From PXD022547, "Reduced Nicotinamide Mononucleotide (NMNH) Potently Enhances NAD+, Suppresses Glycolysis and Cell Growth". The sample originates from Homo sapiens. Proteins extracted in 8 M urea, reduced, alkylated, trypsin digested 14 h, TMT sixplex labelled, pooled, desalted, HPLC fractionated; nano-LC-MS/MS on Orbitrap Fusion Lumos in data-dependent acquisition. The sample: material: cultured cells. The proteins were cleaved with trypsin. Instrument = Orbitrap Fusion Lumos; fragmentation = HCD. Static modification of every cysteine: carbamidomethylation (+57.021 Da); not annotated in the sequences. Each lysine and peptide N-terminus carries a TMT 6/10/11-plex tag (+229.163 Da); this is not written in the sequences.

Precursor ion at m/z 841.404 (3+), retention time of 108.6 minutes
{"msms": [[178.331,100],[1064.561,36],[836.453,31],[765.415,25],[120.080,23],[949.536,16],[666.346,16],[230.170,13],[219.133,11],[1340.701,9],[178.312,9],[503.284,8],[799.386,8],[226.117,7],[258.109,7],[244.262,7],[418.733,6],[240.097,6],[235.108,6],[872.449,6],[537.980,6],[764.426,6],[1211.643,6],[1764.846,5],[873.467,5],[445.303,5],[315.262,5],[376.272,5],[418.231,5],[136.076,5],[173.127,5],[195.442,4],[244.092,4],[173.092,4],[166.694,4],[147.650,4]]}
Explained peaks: 120.080 imm(F); 136.076 imm(Y); 173.092 int AT; 219.133 y2; 230.170 cleaved tag; 240.097 int EQ-H2O; 258.109 int EQ; 315.262 a1; 503.284 b2; 666.346 b3; 765.415 b4; 836.453 b5; 949.536 b6; 1064.561 b7
Proposed peptide: LCYVALDFEQEMATAASSSSL [90%]
Mods: only the fixed ones; Explained intensity: 48%; Precursor neutral mass: 2521.190 Da